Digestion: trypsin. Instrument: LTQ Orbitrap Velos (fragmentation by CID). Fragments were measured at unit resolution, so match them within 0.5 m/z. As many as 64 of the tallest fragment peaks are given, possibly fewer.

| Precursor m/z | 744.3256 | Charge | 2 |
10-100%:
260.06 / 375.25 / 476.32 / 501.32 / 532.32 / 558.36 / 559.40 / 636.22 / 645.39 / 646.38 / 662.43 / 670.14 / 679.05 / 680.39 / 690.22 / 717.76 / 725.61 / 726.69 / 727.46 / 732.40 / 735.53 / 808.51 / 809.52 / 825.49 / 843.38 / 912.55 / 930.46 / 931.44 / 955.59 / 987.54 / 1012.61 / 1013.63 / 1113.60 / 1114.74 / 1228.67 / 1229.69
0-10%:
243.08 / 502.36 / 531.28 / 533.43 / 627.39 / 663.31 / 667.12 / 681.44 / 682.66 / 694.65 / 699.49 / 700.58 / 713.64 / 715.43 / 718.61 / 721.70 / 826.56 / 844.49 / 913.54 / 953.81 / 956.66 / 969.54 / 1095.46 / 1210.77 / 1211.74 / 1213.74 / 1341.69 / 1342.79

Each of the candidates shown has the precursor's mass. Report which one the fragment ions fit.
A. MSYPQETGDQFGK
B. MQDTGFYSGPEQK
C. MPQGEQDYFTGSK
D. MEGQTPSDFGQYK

Pick B, MQDTGFYSGPEQK. Match counts for b and y ions: 2 for A, 19 for B, 2 for C and 3 for D.

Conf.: 0.99
Fragment assignments: {"y11": 1228.67, "y6": 645.39, "precursor-H2O++": 735.53, "y7": 808.51, "y9": 1012.61, "y5": 558.36, "y10": 1113.60, "y11 iso1": 1229.69, "y12++": 679.05, "y7 iso1": 809.52, "b7": 843.38, "b6": 680.39, "y9 iso1": 1013.63, "y8": 955.59, "y4": 501.32, "y6 iso1": 646.38, "y10 iso1": 1114.74, "b8": 930.46, "b2": 260.06, "b9": 987.54, "b7-H2O": 825.49, "y5 iso1": 559.40, "b4": 476.32, "b6-H2O": 662.43, "b8 iso1": 931.44, "b3": 375.25, "b12": 1341.69, "y8 iso1": 956.66, "b9-H2O": 969.54, "b12 iso1": 1342.79, "b7 iso1": 844.49, "y4 iso1": 502.36, "y6-H2O": 627.39, "y11-H2O": 1210.77, "b6 iso1": 681.44, "b2-NH3": 243.08, "y10-H2O": 1095.46, "b7-H2O iso1": 826.56}